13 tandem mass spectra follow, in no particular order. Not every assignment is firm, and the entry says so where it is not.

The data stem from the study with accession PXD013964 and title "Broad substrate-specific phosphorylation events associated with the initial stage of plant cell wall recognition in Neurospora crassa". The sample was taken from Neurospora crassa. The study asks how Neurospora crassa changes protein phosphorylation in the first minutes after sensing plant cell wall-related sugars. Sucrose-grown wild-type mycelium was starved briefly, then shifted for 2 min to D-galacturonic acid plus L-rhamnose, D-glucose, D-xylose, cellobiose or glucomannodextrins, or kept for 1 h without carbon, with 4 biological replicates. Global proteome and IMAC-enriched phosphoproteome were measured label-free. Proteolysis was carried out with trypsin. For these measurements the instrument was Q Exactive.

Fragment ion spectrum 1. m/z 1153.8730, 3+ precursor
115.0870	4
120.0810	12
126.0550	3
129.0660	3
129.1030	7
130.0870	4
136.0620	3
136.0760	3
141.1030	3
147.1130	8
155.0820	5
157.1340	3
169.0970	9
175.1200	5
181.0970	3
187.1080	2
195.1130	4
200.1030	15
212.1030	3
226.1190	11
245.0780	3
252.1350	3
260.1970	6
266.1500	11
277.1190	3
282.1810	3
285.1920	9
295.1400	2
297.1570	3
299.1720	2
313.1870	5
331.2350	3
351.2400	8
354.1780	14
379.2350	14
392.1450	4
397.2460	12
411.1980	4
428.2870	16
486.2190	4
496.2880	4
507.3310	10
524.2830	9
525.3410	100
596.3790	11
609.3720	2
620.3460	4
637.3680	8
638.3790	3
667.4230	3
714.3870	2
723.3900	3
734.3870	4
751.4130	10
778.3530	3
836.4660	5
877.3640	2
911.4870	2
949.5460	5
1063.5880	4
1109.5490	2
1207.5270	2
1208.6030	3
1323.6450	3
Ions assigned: 147.1130: y1 +K, 260.1970: y2 +I, 331.2350: y3 +A, 428.2870: y4 +P, 525.3410: y5 +P, 596.3790: y6 +A, 667.4230: y7 +A, 911.4870: y9 +DE, 1207.5270: y11 +S[+79.9663]E, 129.0660: b2 +AG, 200.1030: b3 +A, 313.1870: b4 +I, 836.4660: b9, 949.5460: b10 +I, 1063.5880: b11 +N, 129.1030: y1-H2O, 130.0870: y1-NH3, 1109.5490: y11-H3PO4, 1323.6450: y13-H3PO4, 285.1920: a4, 141.1030: int AP-CO, 169.0970: int AP, 195.1130: int PP, 212.1030: int NP, 226.1190: int PQ, 245.0780: int ED, 266.1500: int APP, 277.1190: int FE, 282.1810: int AIP, 299.1720: int QGL, 354.1780: int PQQ, 379.2350: int PPAI, 392.1450: int DFE, 411.1980: int PQQG, 486.2190: int PTATD, 524.2830: int PQQGL, 637.3680: int PQQGLI, 120.0810: Imm-F
ID: AGAIPQQGLINPTATDFEDVDVS[+79.9663]EDEAAPPAIK
Chance of being right: 0.99
Mods: phosphorylation on S23; Theoretical neutral mass: 3458.6130 Da

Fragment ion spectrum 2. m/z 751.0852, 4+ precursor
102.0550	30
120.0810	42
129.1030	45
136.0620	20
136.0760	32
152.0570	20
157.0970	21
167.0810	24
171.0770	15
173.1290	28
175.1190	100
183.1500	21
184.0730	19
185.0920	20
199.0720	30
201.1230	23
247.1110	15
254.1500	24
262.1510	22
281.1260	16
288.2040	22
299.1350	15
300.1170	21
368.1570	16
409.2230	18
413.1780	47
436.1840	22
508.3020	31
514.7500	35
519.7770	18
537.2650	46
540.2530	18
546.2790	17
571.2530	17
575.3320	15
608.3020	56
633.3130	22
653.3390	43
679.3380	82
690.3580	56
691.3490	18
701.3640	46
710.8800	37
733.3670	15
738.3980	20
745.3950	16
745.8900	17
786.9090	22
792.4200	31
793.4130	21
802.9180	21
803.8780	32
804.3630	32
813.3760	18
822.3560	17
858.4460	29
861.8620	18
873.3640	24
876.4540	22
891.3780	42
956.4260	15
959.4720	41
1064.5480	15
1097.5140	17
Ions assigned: 175.1190: y1 +R, 262.1510: y2 +S, 409.2230: y3 +F, 546.2790: y4 +H, 633.3130: y5 +S, 959.4720: y8 +PTQ, 861.8620: y15²⁺, 822.3560: b7, 514.7500: y9-H3PO4²⁺, 540.2530: b5-H3PO4, 653.3390: b6-H3PO4, 891.3780: b8-H2O, 102.0550: a1, 281.1260: int PSN-H2O, 299.1350: int PSN, 413.1780: int PSNN, 120.0810: Imm-F
ID: ERGNT[+79.9663]LASIASVPSNNPSS[+79.9663]PTQSHFSR
Chance of being right: 0.75

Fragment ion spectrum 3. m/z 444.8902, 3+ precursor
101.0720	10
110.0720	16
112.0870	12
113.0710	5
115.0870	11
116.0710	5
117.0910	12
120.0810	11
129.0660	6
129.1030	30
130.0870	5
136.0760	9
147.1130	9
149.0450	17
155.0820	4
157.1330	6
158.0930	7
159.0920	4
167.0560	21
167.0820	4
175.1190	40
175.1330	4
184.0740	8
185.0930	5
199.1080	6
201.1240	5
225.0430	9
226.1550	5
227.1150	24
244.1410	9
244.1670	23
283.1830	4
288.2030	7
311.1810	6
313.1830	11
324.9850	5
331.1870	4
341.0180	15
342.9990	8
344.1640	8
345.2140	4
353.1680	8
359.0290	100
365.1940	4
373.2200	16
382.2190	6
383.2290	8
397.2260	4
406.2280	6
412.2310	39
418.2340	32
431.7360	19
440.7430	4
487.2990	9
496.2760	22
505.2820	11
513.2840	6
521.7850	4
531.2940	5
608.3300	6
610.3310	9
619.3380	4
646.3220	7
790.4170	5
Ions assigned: 175.1190: y1 +R, 373.2200: y3 +PT, 244.1410: b2 +SR, 313.1830: b6²⁺, 397.2260: b8²⁺ +PA, 158.0930: y1-NH3, 513.2840: y5-H3PO4, 610.3310: y6-H3PO4, 496.2760: y10-H3PO4²⁺, 227.1150: b2-NH3, 608.3300: b6-NH3, 431.7360: b9-H3PO4²⁺, 412.2310: p-H3PO4³⁺, 311.1810: int RPG, 382.2190: int RPGA, 112.0870: Imm-R-NH3
ID: SRPGARPAS[+79.9663]PTR
Chance of being right: 0.99
Mods: phosphorylation on S9; Theoretical neutral mass: 1331.6459 Da

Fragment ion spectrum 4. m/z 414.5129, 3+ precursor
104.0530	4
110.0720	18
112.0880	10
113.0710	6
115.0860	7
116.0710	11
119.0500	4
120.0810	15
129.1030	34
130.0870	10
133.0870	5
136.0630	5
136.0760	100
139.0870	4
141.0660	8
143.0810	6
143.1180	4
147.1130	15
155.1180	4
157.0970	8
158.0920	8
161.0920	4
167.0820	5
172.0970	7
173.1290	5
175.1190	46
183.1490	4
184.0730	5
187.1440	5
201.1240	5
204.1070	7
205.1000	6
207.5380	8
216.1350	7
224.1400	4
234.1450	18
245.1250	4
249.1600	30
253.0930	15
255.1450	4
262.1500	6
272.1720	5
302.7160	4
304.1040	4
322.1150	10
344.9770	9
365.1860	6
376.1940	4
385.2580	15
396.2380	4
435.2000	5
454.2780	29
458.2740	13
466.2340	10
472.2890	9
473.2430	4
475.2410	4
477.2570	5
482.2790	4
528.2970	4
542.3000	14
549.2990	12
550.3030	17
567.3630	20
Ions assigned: 147.1130: y1 +K, 234.1450: y2 +S, 365.1860: y3 +M, 466.2340: y4 +T, 253.0930: b2 +HD, 129.1030: y1-H2O, 130.0870: y1-NH3, 216.1350: y2-H2O, 322.1150: b3-H2O, 435.2000: b4-H2O, 104.0530: Imm-M, 110.0720: Imm-H
ID: HDSLS[+79.9663]GVTMSK
Chance of being right: 0.50
Next best: HDS[+79.9663]LSGVTMSK (0.45)
Too few site-determining ions to place the modification firmly.

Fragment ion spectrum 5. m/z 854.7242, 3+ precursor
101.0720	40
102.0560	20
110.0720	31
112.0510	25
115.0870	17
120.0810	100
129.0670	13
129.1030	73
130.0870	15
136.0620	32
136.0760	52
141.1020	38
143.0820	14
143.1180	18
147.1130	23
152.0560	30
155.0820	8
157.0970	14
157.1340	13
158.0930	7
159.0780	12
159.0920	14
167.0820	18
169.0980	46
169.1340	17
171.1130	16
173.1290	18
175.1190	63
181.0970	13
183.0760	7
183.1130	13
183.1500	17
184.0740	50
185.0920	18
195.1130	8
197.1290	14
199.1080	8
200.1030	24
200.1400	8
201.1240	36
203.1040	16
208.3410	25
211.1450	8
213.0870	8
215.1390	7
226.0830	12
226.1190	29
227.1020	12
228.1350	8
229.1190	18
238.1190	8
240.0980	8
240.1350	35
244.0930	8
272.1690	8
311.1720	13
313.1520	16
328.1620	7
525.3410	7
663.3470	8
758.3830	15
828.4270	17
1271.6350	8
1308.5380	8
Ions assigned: 175.1190: y1 +R, 828.4270: y7, 1271.6350: y11, 158.0930: y1-NH3, 101.0720: Imm-Q, 102.0560: Imm-E, 110.0720: Imm-H, 120.0810: Imm-F
ID: FGLESSSLGM[+15.9949]S[+79.9663]VTQDVNTSHTLR
Chance of being right: 0.20
Next best: FGLES[+79.9663]SSLGM[+15.9949]SVTQDVNTSHTLR (0.15); FGLESSS[+79.9663]LGM[+15.9949]SVTQDVNTSHTLR (0.10); FGLESS[+79.9663]SLGM[+15.9949]SVTQDVNTSHTLR (0.10)
Too few site-determining ions to place the modification firmly.

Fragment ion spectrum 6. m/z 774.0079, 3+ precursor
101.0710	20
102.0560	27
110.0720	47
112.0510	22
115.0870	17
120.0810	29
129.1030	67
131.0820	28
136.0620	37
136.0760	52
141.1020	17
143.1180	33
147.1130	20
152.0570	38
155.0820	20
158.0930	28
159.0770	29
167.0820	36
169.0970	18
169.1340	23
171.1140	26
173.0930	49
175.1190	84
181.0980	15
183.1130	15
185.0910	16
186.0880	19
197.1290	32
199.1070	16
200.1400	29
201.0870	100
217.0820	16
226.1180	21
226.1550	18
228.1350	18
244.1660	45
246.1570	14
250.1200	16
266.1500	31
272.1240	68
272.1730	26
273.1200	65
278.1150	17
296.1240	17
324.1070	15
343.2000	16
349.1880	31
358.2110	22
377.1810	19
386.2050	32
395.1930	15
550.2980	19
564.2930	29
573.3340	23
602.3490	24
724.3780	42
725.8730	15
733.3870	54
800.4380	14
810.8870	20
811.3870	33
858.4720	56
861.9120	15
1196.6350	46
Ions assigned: 147.1130: y1 +K, 244.1660: y2 +P, 602.3490: y5 +AMR, 733.3870: y6 +M, 201.0870: b2 +AE, 272.1240: b3 +A, 129.1030: y1-H2O, 226.1550: y2-H2O, 550.2980: y10-H3PO4²⁺, 1196.6350: y11-H3PO4, 861.9120: y15-H3PO4²⁺, 173.0930: a2, 102.0560: Imm-E, 136.0760: Imm-Y
ID: AEAVES[+79.9663]PVYPS[+79.9663]PTVMAMRPK
Chance of being right: 0.65
Next best: AEAVESPVY[+79.9663]PS[+79.9663]PTVMAMRPK (0.15); AEAVES[+79.9663]PVYPSPT[+79.9663]VMAMRPK (0.05)
Too few site-determining ions to place the modification firmly.

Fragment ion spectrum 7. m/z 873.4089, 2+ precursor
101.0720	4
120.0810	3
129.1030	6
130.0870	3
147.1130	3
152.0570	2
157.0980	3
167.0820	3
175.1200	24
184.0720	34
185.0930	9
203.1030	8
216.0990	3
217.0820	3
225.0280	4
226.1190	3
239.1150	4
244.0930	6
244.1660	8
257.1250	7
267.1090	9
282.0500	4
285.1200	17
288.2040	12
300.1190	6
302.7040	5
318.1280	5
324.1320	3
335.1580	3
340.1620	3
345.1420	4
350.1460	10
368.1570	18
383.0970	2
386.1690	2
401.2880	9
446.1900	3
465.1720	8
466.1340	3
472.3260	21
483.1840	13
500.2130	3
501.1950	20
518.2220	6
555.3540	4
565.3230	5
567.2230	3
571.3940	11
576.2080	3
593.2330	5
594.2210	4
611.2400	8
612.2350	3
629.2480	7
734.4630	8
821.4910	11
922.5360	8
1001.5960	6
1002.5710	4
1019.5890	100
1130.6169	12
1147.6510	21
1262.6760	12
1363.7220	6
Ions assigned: 175.1200: y1 +R, 288.2040: y2 +L, 401.2880: y3 +L, 472.3260: y4 +A, 571.3940: y5 +V, 734.4630: y6 +Y, 821.4910: y7 +S, 922.5360: y8 +T, 1019.5890: y9 +P, 1147.6510: y10 +Q, 1262.6760: y11 +D, 1363.7220: y12 +T, 225.0280: b2 +S[+79.9663]G, 282.0500: b3 +G, 383.0970: b4 +T, 1002.5710: y9-NH3, 1130.6169: y10-NH3, 565.3230: y10-H2O²⁺, 184.0720: b3-H3PO4, 285.1200: b4-H3PO4, 386.1690: b5-H3PO4, 466.1340: b5-H2O, 501.1950: b6-H3PO4, 629.2480: b7-H3PO4, 185.0930: int TT-H2O, 203.1030: int TT, 216.0990: int GGT, 217.0820: int TD, 226.1190: int QP, 244.0930: int DQ, 300.1190: int TTD-H2O, 318.1280: int TTD, 345.1420: int TDQ, 446.1900: int TTDQ, 101.0720: Imm-Q
ID: S[+79.9663]GGTTDQPTSYVALLR
Chance of being right: 0.98
Mods: phosphorylation on S1; Theoretical neutral mass: 1744.8033 Da

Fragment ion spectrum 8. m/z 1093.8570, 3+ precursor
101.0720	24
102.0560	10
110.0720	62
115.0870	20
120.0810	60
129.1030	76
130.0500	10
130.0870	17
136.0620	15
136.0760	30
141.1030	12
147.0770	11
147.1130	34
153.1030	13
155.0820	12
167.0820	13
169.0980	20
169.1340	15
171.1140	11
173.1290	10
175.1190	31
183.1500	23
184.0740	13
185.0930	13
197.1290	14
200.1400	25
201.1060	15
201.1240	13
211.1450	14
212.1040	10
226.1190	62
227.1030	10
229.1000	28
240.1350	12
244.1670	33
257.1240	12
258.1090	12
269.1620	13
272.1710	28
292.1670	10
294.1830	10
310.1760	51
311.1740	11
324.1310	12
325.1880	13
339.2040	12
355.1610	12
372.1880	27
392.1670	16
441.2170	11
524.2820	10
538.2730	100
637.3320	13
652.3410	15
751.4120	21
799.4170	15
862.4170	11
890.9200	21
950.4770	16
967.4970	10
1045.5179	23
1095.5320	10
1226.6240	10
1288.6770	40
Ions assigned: 147.1130: y1 +K, 310.1760: y2 +Y, 441.2170: y3 +M, 538.2730: y4 +P, 637.3320: y5 +V, 950.4770: y8 +GQQ, 1288.6770: y11 +PQI, 200.1400: b2 +KA, 184.0740: b3²⁺ +S[+79.9663], 129.1030: y1-H2O, 130.0870: y1-NH3, 292.1670: y2-H2O, 147.0770: y2-NH3²⁺, 269.1620: b3-H3PO4, 862.4170: b16-H3PO4²⁺, 890.9200: b17-H3PO4²⁺, 324.1310: int EHG, 325.1880: int QVP, 339.2040: int IPQ, 392.1670: int PMY, 524.2820: int PQIGQ, 652.3410: int PQIGQQ, 101.0720: Imm-Q, 102.0560: Imm-E, 110.0720: Imm-H, 136.0760: Imm-Y
ID: KAS[+79.9663]TTSQLSVDLEDEHGIPQIGQQVPMYK
Chance of being right: 0.30
Next best: KASTTS[+79.9663]QLSVDLEDEHGIPQIGQQVPMYK (0.20); KASTTSQLS[+79.9663]VDLEDEHGIPQIGQQVPMYK (0.10); KASTT[+79.9663]SQLSVDLEDEHGIPQIGQQVPMYK (0.10)
Too few site-determining ions to place the modification firmly.

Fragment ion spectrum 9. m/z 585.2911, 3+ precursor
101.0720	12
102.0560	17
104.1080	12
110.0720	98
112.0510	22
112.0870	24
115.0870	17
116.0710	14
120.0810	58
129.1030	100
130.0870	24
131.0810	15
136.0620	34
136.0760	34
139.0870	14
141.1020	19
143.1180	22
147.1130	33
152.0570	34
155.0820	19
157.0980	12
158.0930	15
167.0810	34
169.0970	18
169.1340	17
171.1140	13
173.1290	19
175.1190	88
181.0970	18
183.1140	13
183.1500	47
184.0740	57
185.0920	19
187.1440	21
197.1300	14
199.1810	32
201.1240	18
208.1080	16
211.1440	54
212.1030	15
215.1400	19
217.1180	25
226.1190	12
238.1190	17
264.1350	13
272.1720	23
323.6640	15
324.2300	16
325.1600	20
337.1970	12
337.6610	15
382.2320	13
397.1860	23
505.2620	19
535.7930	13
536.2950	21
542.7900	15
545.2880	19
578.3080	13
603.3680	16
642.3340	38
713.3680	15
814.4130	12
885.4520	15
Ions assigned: 147.1130: y1 +K, 505.2620: y5, 324.2300: b3 +IIP, 129.1030: y1-H2O, 130.0870: y1-NH3, 217.1180: y2-NH3, 199.1810: a2
ID: IIPLLPSSSSSS[+79.9663]PSSSK
Chance of being right: 0.20
Next best: IIPLLPSSSS[+79.9663]SSPSSSK (0.10); IIPLLPSSSSS[+79.9663]SPSSSK (0.10); IIPLLPS[+79.9663]SSSSSPSSSK (0.05)
Too few site-determining ions to place the modification firmly.

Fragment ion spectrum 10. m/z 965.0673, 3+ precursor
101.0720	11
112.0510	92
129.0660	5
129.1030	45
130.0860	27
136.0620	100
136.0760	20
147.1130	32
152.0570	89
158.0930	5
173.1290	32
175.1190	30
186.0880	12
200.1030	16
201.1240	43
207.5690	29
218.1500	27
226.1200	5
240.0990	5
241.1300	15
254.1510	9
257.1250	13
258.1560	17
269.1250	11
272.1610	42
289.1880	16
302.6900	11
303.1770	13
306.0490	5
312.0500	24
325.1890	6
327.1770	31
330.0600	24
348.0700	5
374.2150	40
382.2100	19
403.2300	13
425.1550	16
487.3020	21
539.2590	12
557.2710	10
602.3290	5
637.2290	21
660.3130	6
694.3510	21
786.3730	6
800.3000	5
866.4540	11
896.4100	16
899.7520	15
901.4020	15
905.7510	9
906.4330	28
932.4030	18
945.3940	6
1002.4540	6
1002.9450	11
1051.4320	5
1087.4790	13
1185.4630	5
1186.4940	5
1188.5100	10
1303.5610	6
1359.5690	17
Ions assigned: 147.1130: y1 +K, 218.1500: y2 +A, 289.1880: y3 +A, 403.2300: y4 +N, 694.3510: y6 +YQ, 906.4330: y8 +PD, 1186.4940: y19²⁺, 258.1560: b2 +TR, 425.1550: b3 +S[+79.9663], 637.2290: b5 +PD, 800.3000: b6 +Y, 129.1030: y1-H2O, 130.0860: y1-NH3, 201.1240: y2-NH3, 272.1610: y3-NH3, 241.1300: b2-NH3, 327.1770: b3-H3PO4, 539.2590: b5-H3PO4, 945.3940: b15-H3PO4²⁺, 1051.4320: b17-H3PO4²⁺, 932.4030: p-H3PO4³⁺, 257.1250: int NAA, 101.0720: Imm-Q, 136.0760: Imm-Y
ID: TRS[+79.9663]PDYQQQYESTRS[+79.9663]PDYQNAAK
Chance of being right: 0.55
Next best: TRS[+79.9663]PDYQQQYES[+79.9663]TRSPDYQNAAK (0.25); TRS[+79.9663]PDYQQQY[+79.9663]ESTRSPDYQNAAK (0.10); TRS[+79.9663]PDYQQQYEST[+79.9663]RSPDYQNAAK (0.10)
Too few site-determining ions to place the modification firmly.

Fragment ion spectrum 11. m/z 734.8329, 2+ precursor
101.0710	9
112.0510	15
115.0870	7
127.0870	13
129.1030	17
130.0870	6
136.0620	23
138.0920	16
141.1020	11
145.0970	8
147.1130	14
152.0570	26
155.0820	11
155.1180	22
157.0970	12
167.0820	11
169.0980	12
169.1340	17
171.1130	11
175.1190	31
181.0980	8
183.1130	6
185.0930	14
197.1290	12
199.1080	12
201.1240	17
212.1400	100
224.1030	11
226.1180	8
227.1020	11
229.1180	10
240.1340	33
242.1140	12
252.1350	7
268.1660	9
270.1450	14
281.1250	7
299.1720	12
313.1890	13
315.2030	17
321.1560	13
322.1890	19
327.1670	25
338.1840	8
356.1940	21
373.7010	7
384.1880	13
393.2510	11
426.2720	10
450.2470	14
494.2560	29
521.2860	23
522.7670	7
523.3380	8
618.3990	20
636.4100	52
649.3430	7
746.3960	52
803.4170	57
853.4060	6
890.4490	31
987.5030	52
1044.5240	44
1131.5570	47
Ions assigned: 175.1190: y1 +R, 322.1890: y2 +F, 450.2470: y3 +Q, 521.2860: y4 +A, 649.3430: y5 +Q, 746.3960: y6 +P, 803.4170: y7 +G, 890.4490: y8 +S, 987.5030: y9 +P, 494.2560: y9²⁺, 1044.5240: y10 +G, 522.7670: y10²⁺, 1131.5570: y11 +S, 240.1340: b3-H3PO4, 327.1670: b4-H3PO4, 384.1880: b5-H3PO4, 127.0870: int GP-CO, 155.0820: int GP, 157.0970: int PS-CO, 167.0820: int PS-H2O, 183.1130: int IS-H2O, 185.0930: int PS, 201.1240: int IS, 224.1030: int SGP-H2O, 226.1180: int PQ, 242.1140: int SGP, 101.0710: Imm-Q
ID: GS[+79.9663]ISGPSGPQAQFR
Chance of being right: 0.98
Mods: phosphorylation on S2; Theoretical neutral mass: 1467.6508 Da

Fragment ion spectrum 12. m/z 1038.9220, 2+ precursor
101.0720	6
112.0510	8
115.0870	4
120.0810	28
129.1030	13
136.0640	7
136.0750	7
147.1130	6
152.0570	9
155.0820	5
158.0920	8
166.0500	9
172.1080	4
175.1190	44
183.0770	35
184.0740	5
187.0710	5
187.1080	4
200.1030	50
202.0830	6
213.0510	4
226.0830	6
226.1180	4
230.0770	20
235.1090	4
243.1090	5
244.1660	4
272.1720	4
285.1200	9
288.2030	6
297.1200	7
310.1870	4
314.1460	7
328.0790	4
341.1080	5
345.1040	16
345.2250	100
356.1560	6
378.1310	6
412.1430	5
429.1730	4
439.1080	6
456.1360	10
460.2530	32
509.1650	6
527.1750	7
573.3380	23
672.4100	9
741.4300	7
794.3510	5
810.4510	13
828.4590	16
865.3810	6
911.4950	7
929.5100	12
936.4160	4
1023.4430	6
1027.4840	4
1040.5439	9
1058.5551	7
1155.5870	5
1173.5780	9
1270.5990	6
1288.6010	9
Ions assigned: 175.1190: y1 +R, 288.2030: y2 +L, 345.2250: y3 +G, 460.2530: y4 +D, 573.3380: y5 +I, 672.4100: y6 +V, 1027.4840: y9 +TSS[+79.9663], 200.1030: b2 +AQ, 314.1460: b3 +N, 429.1730: b4 +D, 158.0920: y1-NH3, 741.4300: y7-H3PO4, 828.4590: y8-H3PO4, 929.5100: y9-H3PO4, 1058.5551: y10-H3PO4, 1173.5780: y11-H3PO4, 1288.6010: y12-H3PO4, 183.0770: b2-NH3, 297.1200: b3-NH3, 412.1430: b4-NH3, 527.1750: b5-NH3, 172.1080: a2, 202.0830: int ND-CO, 230.0770: int ND, 243.1090: int QN, 345.1040: int NDD, 378.1310: int DDF, 101.0720: Imm-Q, 120.0810: Imm-F
ID: AQNDDFDDETSS[+79.9663]VIDGLR
Chance of being right: 0.85
Next best: AQNDDFDDETS[+79.9663]SVIDGLR (0.15)
Too few site-determining ions to place the modification firmly.
Mods: phosphorylation on S12; Theoretical neutral mass: 2075.8321 Da

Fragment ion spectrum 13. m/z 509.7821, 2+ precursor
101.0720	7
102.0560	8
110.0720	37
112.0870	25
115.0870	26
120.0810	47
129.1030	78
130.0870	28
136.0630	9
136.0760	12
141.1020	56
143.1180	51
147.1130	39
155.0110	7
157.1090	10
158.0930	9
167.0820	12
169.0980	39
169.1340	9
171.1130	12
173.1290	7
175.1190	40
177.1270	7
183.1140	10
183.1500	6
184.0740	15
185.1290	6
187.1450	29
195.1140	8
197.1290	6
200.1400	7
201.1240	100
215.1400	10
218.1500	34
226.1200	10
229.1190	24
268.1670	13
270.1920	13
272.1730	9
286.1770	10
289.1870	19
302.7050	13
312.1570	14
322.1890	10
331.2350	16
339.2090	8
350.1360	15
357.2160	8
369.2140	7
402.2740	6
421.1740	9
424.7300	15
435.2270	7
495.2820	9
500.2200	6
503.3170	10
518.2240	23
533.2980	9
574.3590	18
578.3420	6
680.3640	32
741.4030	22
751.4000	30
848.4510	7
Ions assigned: 147.1130: y1 +K, 218.1500: y2 +A, 331.2350: y3 +I, 533.2980: y5 +SD, 680.3640: y6 +F, 751.4000: y7 +A, 848.4510: y8 +P, 424.7300: y8²⁺, 171.1130: b2 +AV, 268.1670: b3 +P, 129.1030: y1-H2O, 130.0870: y1-NH3, 200.1400: y2-H2O, 201.1240: y2-NH3, 143.1180: a2, 350.1360: int FSD, 421.1740: int AFSD, 518.2240: int PAFSD, 120.0810: Imm-F
ID: AVPAFSDIAK
Chance of being right: 0.99
Mods: none; Theoretical neutral mass: 1017.5495 Da